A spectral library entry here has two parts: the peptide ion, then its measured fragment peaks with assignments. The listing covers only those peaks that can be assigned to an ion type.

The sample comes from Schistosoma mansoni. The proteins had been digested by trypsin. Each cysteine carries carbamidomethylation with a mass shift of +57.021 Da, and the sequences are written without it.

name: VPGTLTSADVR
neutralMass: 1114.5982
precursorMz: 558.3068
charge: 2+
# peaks
86.0970; 100 [immonium L/I] | 169.1334; 12 [a2] | 175.1189; 17 [y1] | 197.1282; 10 [b2] | 256.1288; 18 [int. PGT] | 274.1873; 65 [y2] | 547.2839; 7 [y5] | 648.3304; 52 [y6]
862.4602; 16 [y8] | 919.4855; 40 [y9] | 1016.5364; 6 [y10]
$$$$
ID confidence: 99%